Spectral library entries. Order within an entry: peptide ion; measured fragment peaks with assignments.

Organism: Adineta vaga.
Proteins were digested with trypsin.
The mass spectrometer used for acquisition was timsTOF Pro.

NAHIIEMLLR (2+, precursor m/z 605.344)
• 223.157 / 40 (HI-CO internal)
• 251.150 / 20 (HI internal)
• 269.121 / 14
• 278.127 / 18
• 288.111 / 20
• 288.203 / 20 (y2)
• 305.135 / 91 (b3-H2O)
• 306.119 / 30 (b3-NH3)
• 307.118 / 14
• 322.187 / 27 (y5-H2O++)
• 323.146 / 200 (b3)
• 346.225 / 17
• 356.167 / 17 (IEM-H2O internal)
• 356.219 / 12 (IIE internal)
• 374.177 / 26 (IEM internal)
• 401.287 / 49 (y3)
• 408.236 / 16 (a4)
• 436.231 / 103 (b4)
• 471.299 / 17
• 487.267 / 33
• 493.280 / 14 (HIIE internal)
• 494.249 / 16
• 515.303 / 17 (y4-NH3)
• 530.293 / 14
• 530.804 / 30
• 532.331 / 98 (y4)
• 548.313 / 72
• 548.828 / 25
• 572.348 / 23
• 587.825 / 30
• 590.304 / 103
• 593.324 / 12
• 596.335 / 28 (prec-H2O++)
• 596.828 / 101 (prec-NH3++)
• 601.343 / 14
• 621.304 / 14
• 624.321 / 19
• 644.348 / 20 (y5-NH3)
• 661.371 / 293 (y5)
• 661.395 / 18
• 663.362 / 23
• 678.358 / 52 (b6)
• 737.374 / 50
• 737.404 / 13
• 774.340 / 13
• 774.454 / 999 (y6)
• 778.363 / 10
• 778.456 / 11
• 784.440 / 29
• 791.370 / 17
• 809.400 / 23 (b7)
• 838.425 / 21
• 870.499 / 14
• 884.421 / 11
• 887.537 / 636 (y7)
• 888.510 / 15
• 897.521 / 46
• 921.483 / 25
• 1024.598 / 594 (y8)
• 1105.623 / 135
• 1175.638 / 52
• 1208.543 / 15
• 1209.630 / 75
• 1210.683 / 246
Conf.: 99%

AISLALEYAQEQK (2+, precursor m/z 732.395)
• 241.082 / 36
• 243.138 / 40
• 254.151 / 206 (b3-H2O)
• 258.109 / 39 (QE internal)
• 272.162 / 306 (b3)
• 324.183 / 66
• 339.239 / 111
• 340.225 / 60
• 343.199 / 119
• 357.180 / 33
• 357.249 / 72 (a4)
• 363.166 / 36 (YAQ internal)
• 367.235 / 222 (b4-H2O)
• 369.180 / 70
• 385.246 / 139 (b4)
• 386.204 / 108 (y3-H2O)
• 395.232 / 36
• 404.215 / 162 (y3)
• 413.242 / 37
• 428.285 / 76 (a5)
• 438.271 / 163 (b5-H2O)
• 449.241 / 34
• 456.281 / 306 (b5)
• 495.275 / 59
• 498.216 / 36
• 514.252 / 106
• 514.289 / 143
• 523.354 / 36
• 532.276 / 310 (y4)
• 551.350 / 40 (b6-H2O)
• 567.314 / 51
• 568.326 / 44
• 570.368 / 69
• 585.319 / 69
• 590.320 / 41
• 603.314 / 327 (y5)
• 621.252 / 77
• 658.328 / 67
• 676.333 / 42
• 678.343 / 106
• 730.371 / 45
• 734.339 / 56
• 748.388 / 89
• 749.308 / 49
• 749.339 / 60 (y6-NH3)
• 765.401 / 40
• 766.375 / 854 (y6)
• 789.417 / 45
• 805.373 / 75
• 861.465 / 43 (b8)
• 862.387 / 58
• 877.387 / 38
• 877.407 / 103 (y7-H2O)
• 895.417 / 999 (y7)
• 896.390 / 43
• 991.473 / 77 (y8-NH3)
• 1008.500 / 998 (y8)
• 1062.529 / 67 (y9-NH3)
• 1079.537 / 900 (y9)
• 1192.629 / 155 (y10)
• 1261.629 / 48 (y11-H2O)
• 1262.631 / 66 (y11-NH3)
• 1279.658 / 477 (y11)
• 1402.731 / 63
Conf.: 99%

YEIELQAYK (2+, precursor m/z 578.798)
• 202.086 / 35
• 265.119 / 183 (a2)
• 285.135 / 35
• 293.113 / 314 (b2)
• 294.143 / 32
• 310.178 / 62 (y2)
• 373.252 / 40
• 381.212 / 197 (y3)
• 406.207 / 34
• 442.230 / 84 (ELQA internal)
• 446.280 / 46
• 484.282 / 52 (IELQ internal)
• 491.252 / 71
• 497.212 / 92
• 507.236 / 37
• 509.277 / 165 (y4)
• 513.243 / 53
• 535.245 / 47 (b4)
• 538.284 / 37
• 543.254 / 34
• 554.273 / 31
• 555.317 / 61
• 560.327 / 31
• 562.788 / 35
• 570.295 / 37 (prec-NH3++)
• 570.787 / 37
• 572.284 / 30
• 601.262 / 35
• 612.312 / 32
• 622.358 / 380 (y5)
• 642.313 / 38
• 662.348 / 69
• 663.298 / 32
• 684.358 / 98
• 689.364 / 36
• 699.327 / 36
• 716.362 / 41
• 717.280 / 38
• 733.405 / 37
• 734.376 / 33 (y6-NH3)
• 734.402 / 41
• 735.379 / 34
• 751.373 / 37
• 751.400 / 853 (y6)
• 769.306 / 41
• 786.343 / 41
• 796.377 / 61
• 814.383 / 39
• 818.405 / 83
• 846.408 / 37
• 864.481 / 999 (y7)
• 865.519 / 38
• 872.517 / 72
• 911.406 / 56
• 932.446 / 358
• 943.418 / 40
• 947.492 / 51
• 975.514 / 45 (y8-H2O)
• 993.524 / 335 (y8)
• 1045.526 / 103
• 1045.534 / 49
• 1124.527 / 39
• 1155.636 / 69
• 2312.166 / 74
Conf.: 99%

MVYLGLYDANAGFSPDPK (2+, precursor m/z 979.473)
• 231.117 / 30 (b2)
• 367.137 / 47
• 374.218 / 35
• 394.181 / 140 (b3)
• 437.232 / 51
• 456.247 / 79 (y4)
• 479.267 / 34 (a4)
• 480.220 / 66
• 486.302 / 31
• 502.215 / 29
• 507.263 / 88 (b4)
• 538.265 / 27
• 543.277 / 116 (y5)
• 550.317 / 34
• 551.331 / 240
• 564.287 / 85 (b5)
• 574.328 / 79
• 578.305 / 37
• 593.306 / 79
• 649.375 / 76 (a6)
• 651.354 / 38
• 677.369 / 141 (b6)
• 727.349 / 34
• 747.368 / 84 (y7)
• 764.370 / 27
• 780.302 / 55
• 798.425 / 29
• 808.466 / 27
• 818.406 / 75 (y8)
• 829.398 / 38
• 840.433 / 48 (b7)
• 911.439 / 32
• 916.488 / 30
• 932.447 / 78 (y9)
• 971.453 / 29
• 981.518 / 382
• 1003.485 / 50 (y10)
• 1026.496 / 34 (b9)
• 1118.509 / 129 (y11)
• 1181.585 / 41
• 1281.576 / 152 (y12)
• 1368.726 / 28
• 1407.655 / 35
• 1410.699 / 41
• 1451.678 / 104 (y14)
• 1564.758 / 113 (y15)
• 1657.802 / 48
• 1727.832 / 119 (y16)
• 1729.832 / 28
• 1913.889 / 45
• 1939.905 / 77
• 1939.939 / 69
• 1943.997 / 106
• 1955.747 / 31
• 1956.950 / 719
• 1960.875 / 668
• 1963.978 / 31
• 2332.118 / 82
• 2933.601 / 42
• 2942.315 / 286
• 3462.891 / 27
• 4904.893 / 41
• 4905.683 / 112
• 5000.000 / 999
Conf.: 99%

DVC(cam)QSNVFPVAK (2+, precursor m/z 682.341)
• 218.149 / 44 (y2)
• 272.070 / 75
• 289.096 / 174 (C(cam)Q internal)
• 290.081 / 42
• 317.215 / 57 (y3)
• 347.138 / 42 (a3)
• 375.131 / 185 (b3)
• 404.124 / 51
• 412.182 / 83
• 414.236 / 48
• 414.271 / 802 (y4)
• 429.210 / 45 (QSNV internal)
• 480.217 / 45
• 490.170 / 115 (C(cam)QSN internal)
• 503.195 / 53 (b4)
• 543.331 / 117
• 545.204 / 50
• 561.245 / 58
• 561.340 / 511 (y5)
• 566.278 / 298 (y10-H2O++)
• 571.226 / 56
• 571.322 / 46
• 572.216 / 51 (b5-H2O)
• 589.234 / 199
• 599.281 / 170
• 621.317 / 46
• 626.782 / 85
• 658.248 / 50
• 660.410 / 285 (y6)
• 674.262 / 54
• 685.257 / 109
• 698.347 / 83
• 704.263 / 91 (b6)
• 719.280 / 103
• 734.384 / 52
• 736.307 / 104
• 757.328 / 45
• 769.288 / 56
• 774.452 / 445 (y7)
• 785.317 / 51 (b7-H2O)
• 786.295 / 60 (b7-NH3)
• 803.334 / 290 (b7)
• 831.439 / 43
• 844.452 / 52 (y8-NH3)
• 845.414 / 159
• 861.486 / 999 (y8)
• 871.457 / 43
• 933.385 / 67 (b8-NH3)
• 972.513 / 219 (y9-NH3)
• 989.539 / 476 (y9)
• 1071.534 / 56
• 1114.528 / 103
• 1131.549 / 558 (y10-H2O)
• 1132.454 / 89
• 1149.572 / 989 (y10)
• 1249.654 / 60
• 1258.628 / 63
• 1364.662 / 136
• 1365.645 / 158
• 2228.073 / 62
• 3405.012 / 52
• 4086.012 / 41
• 4645.896 / 45
• 5000.000 / 51
Conf.: 99%